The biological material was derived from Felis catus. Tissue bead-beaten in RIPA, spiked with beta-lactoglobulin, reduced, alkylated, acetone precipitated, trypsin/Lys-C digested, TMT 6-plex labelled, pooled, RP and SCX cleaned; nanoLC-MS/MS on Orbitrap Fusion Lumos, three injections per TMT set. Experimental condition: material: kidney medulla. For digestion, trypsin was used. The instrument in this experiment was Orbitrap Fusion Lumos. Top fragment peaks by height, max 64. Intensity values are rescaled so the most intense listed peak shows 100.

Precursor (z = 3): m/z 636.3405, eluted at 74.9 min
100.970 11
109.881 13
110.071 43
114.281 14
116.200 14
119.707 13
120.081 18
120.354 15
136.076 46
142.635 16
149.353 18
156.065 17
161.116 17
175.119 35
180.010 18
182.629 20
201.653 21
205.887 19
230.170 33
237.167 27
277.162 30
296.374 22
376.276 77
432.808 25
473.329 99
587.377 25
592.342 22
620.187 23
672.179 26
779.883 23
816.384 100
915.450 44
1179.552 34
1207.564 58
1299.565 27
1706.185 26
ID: DRTQSLDVYELNPK[+229.1629] (confidence 0.90)
Chemical formula: C80[13C]4H136N21[15N]O28
Theoretical neutral mass: 1905.9999 Da
Error: -0.1 ppm
Share of listed intensity explained: 47%
Bonds covered: 6 of 13
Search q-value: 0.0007
From protein: Acid ceramidase (ASAH1, A0ABI7WUS1)
Protein positions: 331-344
Neutral mass: 1906.000 Da
Residues whose order the peaks leave open: D1-D7, Y9-E10
Peaks accounted for:
100.970 11 unassigned
109.881 13 unassigned
110.071 43 unassigned
114.281 14 unassigned
116.200 14 unassigned
119.707 13 unassigned
120.081 18 unassigned
120.354 15 unassigned
136.076 46 imm. Y
142.635 16 unassigned
149.353 18 unassigned
156.065 17 unassigned
161.116 17 unassigned
175.119 35 unassigned
180.010 18 unassigned
182.629 20 unassigned
201.653 21 unassigned
205.887 19 unassigned
230.170 33 cleaved tag
237.167 27 y2^2+
277.162 30 unassigned
296.374 22 unassigned
376.276 77 y1
432.808 25 unassigned
473.329 99 y2
587.377 25 y3
592.342 22 unassigned
620.187 23 unassigned
672.179 26 unassigned
779.883 23 unassigned
816.384 100 b7
915.450 44 b8
1179.552 34 unassigned
1207.564 58 b10
1299.565 27 unassigned
1706.185 26 unassigned